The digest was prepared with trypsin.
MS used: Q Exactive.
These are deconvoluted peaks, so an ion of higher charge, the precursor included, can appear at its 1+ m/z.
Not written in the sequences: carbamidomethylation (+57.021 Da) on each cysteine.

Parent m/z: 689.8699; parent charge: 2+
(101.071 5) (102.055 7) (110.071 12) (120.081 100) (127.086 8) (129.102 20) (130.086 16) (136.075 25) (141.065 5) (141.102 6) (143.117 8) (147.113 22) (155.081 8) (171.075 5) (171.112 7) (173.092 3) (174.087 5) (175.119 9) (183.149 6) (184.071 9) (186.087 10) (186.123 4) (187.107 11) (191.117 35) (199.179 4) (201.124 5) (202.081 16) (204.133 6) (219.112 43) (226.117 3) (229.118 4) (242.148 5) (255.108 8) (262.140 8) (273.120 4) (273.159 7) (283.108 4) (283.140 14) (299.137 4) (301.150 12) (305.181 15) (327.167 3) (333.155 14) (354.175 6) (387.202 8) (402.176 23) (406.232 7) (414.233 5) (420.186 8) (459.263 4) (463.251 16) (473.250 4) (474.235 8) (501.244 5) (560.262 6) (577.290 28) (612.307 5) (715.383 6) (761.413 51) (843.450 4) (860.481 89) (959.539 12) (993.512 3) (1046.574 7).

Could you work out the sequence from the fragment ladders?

In neutral form, the 2+ precursor at m/z 689.8699 has a mass of 1377.725 Da.

Start at 19.018 (water plus a proton) and follow the y series from the C-terminus:
y1 147.113: +128.095 = K
y2 204.133: +57.020 = G
y3 305.181: +101.048 = T
y4 406.232: +101.051 = T
y5 463.251: +57.019 = G
y6 577.290: +114.039 = N
y8 761.413: +184.123 = a mass that would fit A + L/I
y9 860.481: +99.068 = V
y10 959.539: +99.058 = V
y11 1046.574: +87.035 = S
Between the last y ion and the whole peptide (MH+): 332.16 = a gap of unknown composition

b ions, from the N-terminus, starting at a proton (1.007):
b2 219.112: +218.105 = a mass that would fit A + F
b3 333.155: +114.043 = N
b4 420.186: +87.031 = S

Putting the steps together: {218.105}NSVV{184.123}NGTTGK. This is not a full sequence.

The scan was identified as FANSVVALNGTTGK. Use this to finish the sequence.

218.105: FA, 218.106 by calculation
184.123: AL, 184.121 by calculation
Peptide mass: 1377.725 Da (calculated).

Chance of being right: 0.99
Ions assigned: 120.081 is imm F; 860.481 is y9; 761.413 is y8; 219.112 is b2; 191.117 is a2; 577.290 is y6; 402.176 is b4-H2O; 147.113 is y1; 129.102 is y1-H2O; 130.086 is y1-NH3; 202.081 is int. NS; 463.251 is y5; 305.181 is y3; 333.155 is b3; 283.140 is int. NSV-H2O; 301.150 is int. NSV; 959.539 is y10; 187.107 is y2-NH3; 186.087 is int. AN; 184.071 is int. NS-H2O; 420.186 is b4; 143.117 is int. VA-CO; 255.108 is int. ANS-H2O; 406.232 is y4; 1046.574 is y11; 171.112 is int. VA; 204.133 is y2; 560.262 is y6-NH3; 501.244 is b5-H2O; 174.087 is int. NS-CO; 273.120 is int. ANS; 843.450 is y9-NH3; 186.123 is y2-H2O